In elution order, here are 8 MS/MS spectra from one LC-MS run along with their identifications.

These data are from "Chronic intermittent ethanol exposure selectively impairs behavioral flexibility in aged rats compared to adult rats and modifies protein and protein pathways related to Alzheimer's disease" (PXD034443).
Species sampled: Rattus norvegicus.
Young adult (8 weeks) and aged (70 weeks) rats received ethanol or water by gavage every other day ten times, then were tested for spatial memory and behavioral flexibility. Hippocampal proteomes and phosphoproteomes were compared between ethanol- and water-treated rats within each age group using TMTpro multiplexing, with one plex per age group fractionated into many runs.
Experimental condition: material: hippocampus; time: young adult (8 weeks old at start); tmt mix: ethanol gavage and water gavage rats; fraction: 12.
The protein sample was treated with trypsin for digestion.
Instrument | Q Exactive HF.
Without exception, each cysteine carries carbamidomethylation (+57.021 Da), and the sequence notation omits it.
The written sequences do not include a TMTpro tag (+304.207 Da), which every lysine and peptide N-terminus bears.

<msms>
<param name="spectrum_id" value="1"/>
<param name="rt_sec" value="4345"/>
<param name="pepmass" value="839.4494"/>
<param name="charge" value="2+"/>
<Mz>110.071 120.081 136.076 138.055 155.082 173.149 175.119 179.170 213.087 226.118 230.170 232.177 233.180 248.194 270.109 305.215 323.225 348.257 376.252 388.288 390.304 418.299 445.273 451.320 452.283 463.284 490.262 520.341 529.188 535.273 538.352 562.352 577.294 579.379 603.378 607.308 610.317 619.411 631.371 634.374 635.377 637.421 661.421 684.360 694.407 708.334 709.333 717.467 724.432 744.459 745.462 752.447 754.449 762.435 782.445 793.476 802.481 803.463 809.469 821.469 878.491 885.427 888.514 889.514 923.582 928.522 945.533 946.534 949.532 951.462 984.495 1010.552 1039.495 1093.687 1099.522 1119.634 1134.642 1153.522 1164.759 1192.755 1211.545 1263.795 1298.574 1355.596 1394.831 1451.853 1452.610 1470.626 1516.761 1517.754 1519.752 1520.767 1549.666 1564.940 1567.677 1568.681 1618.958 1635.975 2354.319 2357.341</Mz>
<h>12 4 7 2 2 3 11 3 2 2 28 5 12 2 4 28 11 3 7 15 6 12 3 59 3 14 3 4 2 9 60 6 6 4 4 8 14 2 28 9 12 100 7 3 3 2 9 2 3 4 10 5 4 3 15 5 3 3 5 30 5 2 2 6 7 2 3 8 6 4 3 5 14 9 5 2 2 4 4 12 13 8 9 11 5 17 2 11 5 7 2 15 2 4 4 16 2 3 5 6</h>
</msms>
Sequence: FCSWVDQK
Certainty: 0.90
Lower-ranked matches: none found
Elemental formula: C64[13C]14H118N14[15N]4O20S | Explained intensity: 13% | Bonds covered: 5 of 7 | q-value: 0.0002 | Protein match: Phosphoglycerate mutase (Bpgm, Q7TP58)
Interpreted peaks: 451.320 = y1+, 305.215 = tag ion, 562.352 = y2-NH3+, 1099.522 = b6+, 793.476 = y4+, 120.081 = immonium F, 579.379 = y2+, 694.407 = y3+, 452.283 = b1+, 984.495 = b5+, 885.427 = b4+

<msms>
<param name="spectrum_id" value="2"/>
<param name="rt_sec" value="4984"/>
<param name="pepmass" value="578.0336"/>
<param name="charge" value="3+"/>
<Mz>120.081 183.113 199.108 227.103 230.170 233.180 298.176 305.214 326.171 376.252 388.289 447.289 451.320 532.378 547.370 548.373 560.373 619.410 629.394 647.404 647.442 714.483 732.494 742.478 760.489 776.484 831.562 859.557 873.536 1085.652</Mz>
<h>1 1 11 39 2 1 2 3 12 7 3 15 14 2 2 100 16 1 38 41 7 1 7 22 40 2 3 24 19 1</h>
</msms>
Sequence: AAISLVPEVPK
Certainty: 0.99
Lower-ranked matches: none found
Elemental formula: C68[13C]14H140N14[15N]4O21 | Explained intensity: 97% | Bonds covered: 10 of 10 | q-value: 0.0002
Interpreted peaks: 548.373 = y2+, 647.404 = b4+, 760.489 = b5+, 227.103 = internal PE, 629.394 = b4-H2O+, 859.557 = b6+, 742.478 = b5-H2O+, 873.536 = y5+, 560.373 = b3+, 447.289 = b2+, 451.320 = y1+, 326.171 = internal VPE, 199.108 = internal PE-CO, 647.442 = y3+, 376.252 = b1+, 732.494 = a5+, 305.214 = tag ion, 831.562 = a6+, 776.484 = y4+, 532.378 = a3+, 619.410 = a4+, 1085.652 = b8+

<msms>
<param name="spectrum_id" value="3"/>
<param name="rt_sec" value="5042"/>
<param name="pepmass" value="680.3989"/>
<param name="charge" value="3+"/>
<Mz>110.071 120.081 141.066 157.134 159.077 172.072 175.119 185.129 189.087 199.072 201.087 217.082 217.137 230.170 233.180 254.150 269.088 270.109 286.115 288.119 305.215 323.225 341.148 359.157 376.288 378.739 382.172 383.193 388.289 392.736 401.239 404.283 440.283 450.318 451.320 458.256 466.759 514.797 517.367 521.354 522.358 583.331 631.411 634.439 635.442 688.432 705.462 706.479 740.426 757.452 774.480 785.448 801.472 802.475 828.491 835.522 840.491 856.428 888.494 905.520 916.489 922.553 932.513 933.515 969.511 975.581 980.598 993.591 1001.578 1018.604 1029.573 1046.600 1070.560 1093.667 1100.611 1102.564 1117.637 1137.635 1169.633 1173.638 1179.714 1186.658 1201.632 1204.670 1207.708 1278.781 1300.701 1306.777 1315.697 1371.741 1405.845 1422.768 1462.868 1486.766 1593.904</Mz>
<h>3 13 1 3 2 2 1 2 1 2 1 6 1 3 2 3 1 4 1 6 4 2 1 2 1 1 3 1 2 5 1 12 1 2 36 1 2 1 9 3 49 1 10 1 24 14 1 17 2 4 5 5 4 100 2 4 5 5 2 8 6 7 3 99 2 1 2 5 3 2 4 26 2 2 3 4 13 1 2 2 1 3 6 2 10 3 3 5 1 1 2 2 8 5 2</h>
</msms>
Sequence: VLNGNMLASEALAK
Certainty: 0.99
Lower-ranked matches: none found
Elemental formula: C77[13C]14H157N19[15N]4O26S | Explained intensity: 77% | Bonds covered: 13 of 13 | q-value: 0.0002 | Protein match: inositol-1,4-bisphosphate 1-phosphatase (Inpp1, A0ABK0LV86)
Interpreted peaks: 802.475 = b5+, 933.515 = b6+, 522.358 = y2+, 451.320 = y1+, 1046.600 = b7+, 635.442 = y3+, 706.479 = y4+, 688.432 = b4+, 1117.637 = b8+, 404.283 = b1+, 631.411 = b3+, 517.367 = b2+, 905.520 = y6-NH3+, 922.553 = y6+, 916.489 = b6-NH3+, 217.082 = internal SE, 288.119 = internal ASE, 774.480 = a5+, 993.591 = y7+, 785.448 = b5-NH3+, 1029.573 = b7-NH3+, 835.522 = y5+, 305.215 = tag ion, 270.109 = internal ASE-H2O, 1186.658 = b9-H2O+, 1100.611 = b8-NH3+, 157.134 = internal LA-CO, 172.072 = internal NG, 185.129 = internal LA, 1204.670 = b9+, 1018.604 = a7+, 159.077 = internal AS, 359.157 = internal ASEA, 199.072 = internal SE-H2O, 286.115 = internal NGN, 376.288 = a1+, 189.087 = internal SE-CO, 1315.697 = b10-H2O+, 141.066 = internal AS-H2O, 975.581 = y7-H2O+, 201.087 = internal EA

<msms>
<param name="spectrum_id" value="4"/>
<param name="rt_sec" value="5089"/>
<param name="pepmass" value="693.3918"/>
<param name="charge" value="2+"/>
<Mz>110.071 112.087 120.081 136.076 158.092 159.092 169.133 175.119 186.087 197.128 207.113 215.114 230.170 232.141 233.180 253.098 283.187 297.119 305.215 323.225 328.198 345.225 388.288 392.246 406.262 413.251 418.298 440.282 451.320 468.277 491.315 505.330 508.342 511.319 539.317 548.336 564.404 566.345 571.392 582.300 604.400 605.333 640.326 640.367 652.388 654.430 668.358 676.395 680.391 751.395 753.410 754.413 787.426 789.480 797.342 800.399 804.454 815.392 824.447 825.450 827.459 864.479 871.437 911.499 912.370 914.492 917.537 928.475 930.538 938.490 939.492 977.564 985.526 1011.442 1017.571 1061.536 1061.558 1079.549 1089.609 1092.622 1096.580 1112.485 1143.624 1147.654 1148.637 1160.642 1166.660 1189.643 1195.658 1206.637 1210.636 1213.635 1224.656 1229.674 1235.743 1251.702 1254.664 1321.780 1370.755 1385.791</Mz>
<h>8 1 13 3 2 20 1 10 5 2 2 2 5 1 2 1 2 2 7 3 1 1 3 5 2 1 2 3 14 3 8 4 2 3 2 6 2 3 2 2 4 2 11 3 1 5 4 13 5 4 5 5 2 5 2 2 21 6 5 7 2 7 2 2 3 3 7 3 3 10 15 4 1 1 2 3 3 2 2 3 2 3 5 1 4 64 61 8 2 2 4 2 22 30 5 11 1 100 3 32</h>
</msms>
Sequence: SFEM(ox)LILGR
Certainty: 0.90
Lower-ranked matches: none found
Elemental formula: C56[13C]7H105N13[15N]2O17S | Explained intensity: 12% | Bonds covered: 8 of 8 | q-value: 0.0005 | Protein match: Solute carrier family 2, facilitated glucose transporter member 1 (Slc2a1, P11167)
Interpreted peaks: 120.081 = immonium F, 175.119 = y1+, 864.479 = b5-CH4SO+, 305.215 = tag ion, 815.392 = b4+, 654.430 = y6-CH4SO+, 392.246 = b1+, 751.395 = b4-CH4SO+, 668.358 = b3+, 977.564 = b6-CH4SO+, 640.367 = a3+, 511.319 = a2+, 928.475 = b5+, 930.538 = y8-CH4SO+, 158.092 = y1-NH3+, 571.392 = y5+, 539.317 = b2+, 215.114 = y2-NH3+, 345.225 = y3+, 328.198 = y3-NH3+, 232.141 = y2+, 112.087 = immonium R-NH3

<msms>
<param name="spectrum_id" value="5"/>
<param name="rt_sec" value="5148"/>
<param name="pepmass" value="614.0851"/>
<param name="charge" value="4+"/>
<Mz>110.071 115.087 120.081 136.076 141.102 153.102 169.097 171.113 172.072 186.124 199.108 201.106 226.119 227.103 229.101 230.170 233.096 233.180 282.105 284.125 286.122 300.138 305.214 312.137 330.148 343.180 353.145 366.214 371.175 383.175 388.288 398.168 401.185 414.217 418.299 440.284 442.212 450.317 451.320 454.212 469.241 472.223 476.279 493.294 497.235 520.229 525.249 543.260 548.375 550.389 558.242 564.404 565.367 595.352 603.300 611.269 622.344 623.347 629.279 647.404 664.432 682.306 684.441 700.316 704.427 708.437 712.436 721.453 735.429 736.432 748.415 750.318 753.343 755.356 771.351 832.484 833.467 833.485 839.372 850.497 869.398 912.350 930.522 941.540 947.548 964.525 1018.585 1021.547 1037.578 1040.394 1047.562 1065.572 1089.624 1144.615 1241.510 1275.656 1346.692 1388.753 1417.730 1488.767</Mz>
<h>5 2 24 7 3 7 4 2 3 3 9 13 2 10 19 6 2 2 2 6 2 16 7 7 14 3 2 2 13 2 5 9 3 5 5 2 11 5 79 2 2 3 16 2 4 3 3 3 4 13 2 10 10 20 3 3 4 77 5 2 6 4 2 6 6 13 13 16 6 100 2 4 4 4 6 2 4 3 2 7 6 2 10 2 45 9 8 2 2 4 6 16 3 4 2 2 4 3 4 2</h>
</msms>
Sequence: GGGFLPMTPMAAAPEGNVK
Certainty: 0.99
Lower-ranked matches: none found
Elemental formula: C97[13C]14H179N23[15N]4O30S2 | Explained intensity: 78% | Bonds covered: 14 of 18 | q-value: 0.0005 | Protein match: Inositol 1,4,5-trisphosphate-gated calcium channel ITPR1 (Itpr1, P29994)
Interpreted peaks: 736.432 = b5+, 451.320 = y1+, 623.347 = b4+, 947.548 = y6+, 120.081 = immonium F, 595.352 = a4+, 229.101 = internal PM, 1065.572 = b8+, 300.138 = internal PMA, 476.279 = b3+, 721.453 = y4+, 330.148 = internal PMT, 550.389 = y2+, 371.175 = internal PMAA, 201.106 = internal PM-CO, 708.437 = a5+, 442.212 = internal PMAAA, 930.522 = y6-NH3+, 227.103 = internal PE, 398.168 = internal PEGN, 199.108 = internal TP, 964.525 = b7+, 1018.585 = y7+, 305.214 = tag ion, 312.137 = internal PMT-H2O, 850.497 = y5+, 284.125 = internal PEG, 1047.562 = b8-H2O+, 664.432 = y3+, 704.427 = y4-NH3+, 629.279 = internal PMTPMA, 1144.615 = b9-H2O+, 1346.692 = b11-H2O+, 169.097 = internal AP, 1417.730 = b12-H2O+, 833.467 = y5-NH3+, 497.235 = internal PEGNV, 833.485 = b6+, 141.102 = internal AP-CO, 401.185 = internal TPMA, 1089.624 = y8+, 172.072 = internal GN, 1388.753 = y11+, 233.096 = internal MT, 171.113 = internal TP-CO, 558.242 = internal PMTPM, 1275.656 = b10-H2O+, 647.404 = y3-NH3+, 1037.578 = a8+, 1488.767 = b13-H2O+, 832.484 = y5-H2O+

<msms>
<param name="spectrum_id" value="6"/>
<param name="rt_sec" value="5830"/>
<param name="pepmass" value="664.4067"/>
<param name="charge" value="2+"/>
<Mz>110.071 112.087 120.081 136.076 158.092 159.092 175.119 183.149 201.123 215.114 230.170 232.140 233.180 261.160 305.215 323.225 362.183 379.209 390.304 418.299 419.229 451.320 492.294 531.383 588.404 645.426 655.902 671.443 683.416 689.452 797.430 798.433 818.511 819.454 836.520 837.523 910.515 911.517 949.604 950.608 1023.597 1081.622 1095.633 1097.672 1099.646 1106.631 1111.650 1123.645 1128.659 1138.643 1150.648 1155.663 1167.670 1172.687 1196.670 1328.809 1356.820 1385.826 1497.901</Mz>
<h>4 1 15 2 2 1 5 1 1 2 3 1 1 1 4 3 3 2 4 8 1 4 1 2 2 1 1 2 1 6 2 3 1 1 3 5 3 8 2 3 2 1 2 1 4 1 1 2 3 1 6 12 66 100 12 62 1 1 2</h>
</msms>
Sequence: ILGTFLFGR
Certainty: 0.99
Lower-ranked matches: none found
Elemental formula: C58[13C]7H103N13[15N]2O14 | Explained intensity: 18% | Bonds covered: 8 of 8 | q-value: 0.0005 | Protein match: Ankyrin repeat and IBR domain-containing protein 1 (Ankib1, D4A731)
Interpreted peaks: 120.081 = immonium F, 418.299 = b1+, 689.452 = b4+, 175.119 = y1+, 390.304 = a1+, 305.215 = tag ion, 836.520 = b5+, 910.515 = y8+, 362.183 = y3-NH3+, 531.383 = b2+, 158.092 = y1-NH3+, 671.443 = b4-H2O+, 588.404 = b3+, 797.430 = y7+, 215.114 = y2-NH3+, 949.604 = b6+, 379.209 = y3+, 492.294 = y4+, 232.140 = y2+, 818.511 = b5-H2O+, 112.087 = immonium R-NH3

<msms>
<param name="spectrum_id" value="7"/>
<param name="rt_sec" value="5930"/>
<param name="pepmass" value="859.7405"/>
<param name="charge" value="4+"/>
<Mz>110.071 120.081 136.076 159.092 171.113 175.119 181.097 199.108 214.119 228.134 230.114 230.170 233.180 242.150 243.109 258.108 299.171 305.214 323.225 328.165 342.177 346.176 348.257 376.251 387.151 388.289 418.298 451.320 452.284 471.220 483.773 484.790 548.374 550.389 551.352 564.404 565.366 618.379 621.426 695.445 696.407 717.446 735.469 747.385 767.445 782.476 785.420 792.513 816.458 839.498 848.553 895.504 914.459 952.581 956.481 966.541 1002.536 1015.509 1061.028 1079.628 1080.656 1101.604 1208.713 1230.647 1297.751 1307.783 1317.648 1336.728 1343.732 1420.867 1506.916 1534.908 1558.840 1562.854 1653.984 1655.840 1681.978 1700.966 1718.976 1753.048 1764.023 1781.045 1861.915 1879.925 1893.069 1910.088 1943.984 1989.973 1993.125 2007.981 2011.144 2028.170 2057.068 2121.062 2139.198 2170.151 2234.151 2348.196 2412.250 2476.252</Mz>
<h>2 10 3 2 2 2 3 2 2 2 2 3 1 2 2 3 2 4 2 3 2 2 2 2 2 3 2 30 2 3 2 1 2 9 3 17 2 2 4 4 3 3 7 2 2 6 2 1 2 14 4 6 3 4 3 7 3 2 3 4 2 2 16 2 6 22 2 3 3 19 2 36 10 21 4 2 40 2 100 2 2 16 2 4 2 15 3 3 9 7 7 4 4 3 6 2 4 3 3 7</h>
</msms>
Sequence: DKDLQVLNFVETQPTFIGSMIK
Certainty: 0.99
Lower-ranked matches: none found
Elemental formula: C138[13C]21H258N30[15N]6O44S | Explained intensity: 49% | Bonds covered: 16 of 21 | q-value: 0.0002 | Protein match: Protein SERAC1 (Serac1, A0ABK0L0E4)
Interpreted peaks: 1681.978 = b9+, 1534.908 = b8+, 451.320 = y1+, 1307.783 = b6+, 1420.867 = b7+, 564.404 = y2+, 1208.713 = b5+, 1781.045 = b10+, 1910.088 = b11+, 839.498 = y5+, 120.081 = immonium F, 1993.125 = b12-H2O+, 2011.144 = b12+, 2139.198 = b13+, 1297.751 = y9+, 782.476 = y4+, 952.581 = y6+, 1653.984 = a9+, 695.445 = y3+, 305.214 = tag ion, 181.097 = internal PT-H2O, 328.165 = internal PTF-H2O, 1764.023 = b10-NH3+, 228.134 = internal QV, 346.176 = internal PTF, 1080.656 = b4+, 230.114 = internal TQ, 1506.916 = a8+, 242.150 = internal LQ, 171.113 = internal IG, 199.108 = internal PT, 1893.069 = b11-NH3+, 1753.048 = a10+

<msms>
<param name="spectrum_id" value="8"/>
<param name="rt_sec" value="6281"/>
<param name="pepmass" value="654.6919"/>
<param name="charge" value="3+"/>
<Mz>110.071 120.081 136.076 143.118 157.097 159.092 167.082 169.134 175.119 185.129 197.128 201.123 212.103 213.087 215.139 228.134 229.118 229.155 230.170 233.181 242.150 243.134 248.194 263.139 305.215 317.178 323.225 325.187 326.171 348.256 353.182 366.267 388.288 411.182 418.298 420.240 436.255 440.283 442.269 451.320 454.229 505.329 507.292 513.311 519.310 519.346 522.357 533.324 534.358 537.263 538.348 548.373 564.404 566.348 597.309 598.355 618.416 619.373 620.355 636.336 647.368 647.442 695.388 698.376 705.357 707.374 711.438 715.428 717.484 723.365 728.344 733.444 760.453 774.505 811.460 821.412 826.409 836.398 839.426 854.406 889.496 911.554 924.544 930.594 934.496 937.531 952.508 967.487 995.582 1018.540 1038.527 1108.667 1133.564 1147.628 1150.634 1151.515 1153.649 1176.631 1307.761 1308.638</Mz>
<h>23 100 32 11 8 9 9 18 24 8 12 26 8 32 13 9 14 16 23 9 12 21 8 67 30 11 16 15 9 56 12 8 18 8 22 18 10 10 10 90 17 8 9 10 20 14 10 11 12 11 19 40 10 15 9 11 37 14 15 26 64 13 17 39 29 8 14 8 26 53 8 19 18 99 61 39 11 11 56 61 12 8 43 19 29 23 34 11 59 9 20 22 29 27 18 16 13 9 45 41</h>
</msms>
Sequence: MAESMLAILCHILR
Certainty: 0.99
Lower-ranked matches: none found
Elemental formula: C79[13C]7H149N21[15N]2O22S3 | Explained intensity: 25% | Bonds covered: 11 of 13 | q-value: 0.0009
Interpreted peaks: 854.406 = b5+, 811.460 = y6+, 995.582 = y8+, 723.365 = b4+, 924.544 = y7+, 698.376 = y5+, 305.215 = tag ion, 705.357 = b4-H2O+, 636.336 = b3+, 175.119 = y1+, 110.071 = immonium H, 1108.667 = y9+, 1038.527 = b7+, 538.348 = y4+, 620.355 = y10++, 826.409 = a5+, 967.487 = b6+, 836.398 = b5-H2O+, 436.255 = b1+, 507.292 = b2+, 411.182 = internal LCH